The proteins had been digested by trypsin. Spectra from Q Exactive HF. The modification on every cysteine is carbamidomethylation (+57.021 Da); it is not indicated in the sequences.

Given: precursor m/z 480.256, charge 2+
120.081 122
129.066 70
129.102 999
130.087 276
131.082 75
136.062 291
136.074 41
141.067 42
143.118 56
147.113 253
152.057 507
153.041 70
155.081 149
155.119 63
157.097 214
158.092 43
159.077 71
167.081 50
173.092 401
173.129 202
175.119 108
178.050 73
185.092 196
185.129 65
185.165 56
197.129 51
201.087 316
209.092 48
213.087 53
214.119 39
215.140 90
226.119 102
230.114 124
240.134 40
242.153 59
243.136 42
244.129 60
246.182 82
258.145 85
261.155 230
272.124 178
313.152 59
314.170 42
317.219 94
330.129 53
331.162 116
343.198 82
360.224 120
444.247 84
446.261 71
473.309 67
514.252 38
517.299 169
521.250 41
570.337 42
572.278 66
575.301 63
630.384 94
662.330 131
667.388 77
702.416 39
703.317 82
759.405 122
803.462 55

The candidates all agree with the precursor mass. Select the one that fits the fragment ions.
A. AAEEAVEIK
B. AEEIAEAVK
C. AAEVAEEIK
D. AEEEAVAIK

B, that is, AEEIAEAVK. Matching the b and y ions to the spectrum gives 2 for A, 9 for B, 2 for C and 4 for D.

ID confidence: 99%
Peaks accounted for:
y1-H2O 129.102
y1-NH3 130.087
y1 147.113
a2 173.092
b2 201.087
y2 246.182
internal-AEA 272.124
internal-EIA 314.170
y3 317.219
b3 330.129
y4 446.261
b5 514.252
y5 517.299
y6 630.384
Likely interfering peptide: GVTTQLVNK (2+, m/z 480.28): b2 157.097, b3 258.145, y2 261.155, y3 360.224, y4 473.309, y6 702.416, y7 803.462